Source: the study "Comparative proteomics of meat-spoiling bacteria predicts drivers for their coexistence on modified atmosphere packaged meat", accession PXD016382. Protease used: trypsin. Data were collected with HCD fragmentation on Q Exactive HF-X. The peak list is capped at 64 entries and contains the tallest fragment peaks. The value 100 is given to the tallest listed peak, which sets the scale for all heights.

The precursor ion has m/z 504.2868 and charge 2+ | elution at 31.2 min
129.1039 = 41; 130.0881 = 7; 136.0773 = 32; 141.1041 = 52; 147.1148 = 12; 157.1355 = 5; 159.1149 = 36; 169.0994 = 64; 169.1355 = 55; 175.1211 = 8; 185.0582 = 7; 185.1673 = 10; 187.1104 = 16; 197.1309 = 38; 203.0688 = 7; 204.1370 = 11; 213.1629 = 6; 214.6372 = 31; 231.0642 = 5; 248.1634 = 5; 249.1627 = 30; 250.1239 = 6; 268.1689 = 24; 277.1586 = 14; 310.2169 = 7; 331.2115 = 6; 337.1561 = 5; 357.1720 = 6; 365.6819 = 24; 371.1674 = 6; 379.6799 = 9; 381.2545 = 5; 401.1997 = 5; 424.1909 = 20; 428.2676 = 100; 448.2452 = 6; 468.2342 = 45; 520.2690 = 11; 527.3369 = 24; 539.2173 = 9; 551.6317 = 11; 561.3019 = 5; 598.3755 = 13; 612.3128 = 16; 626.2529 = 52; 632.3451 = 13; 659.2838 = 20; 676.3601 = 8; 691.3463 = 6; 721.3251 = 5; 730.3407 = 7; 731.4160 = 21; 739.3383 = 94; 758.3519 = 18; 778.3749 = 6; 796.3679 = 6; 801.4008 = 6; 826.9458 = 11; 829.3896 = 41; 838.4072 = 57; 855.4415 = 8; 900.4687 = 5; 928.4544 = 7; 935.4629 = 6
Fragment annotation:
147.11  y1 +K
731.42  y7
277.16  b2 +YL
561.30  b5 +VAN
632.35  b6 +A
129.10  y1-H2O
130.09  y1-NH3
249.16  a2
136.08  imm(Y)
Match: YLVANATQK
Estimated probability: 90%
Formula: C45H74N12O14
Monoisotopic mass: 1006.5447 Da
Error: +14.2 ppm
Backbone bonds with an ion: 4 of 8
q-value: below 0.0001
Order taken from the database: Y1-L2, V3-N5, T7-Q8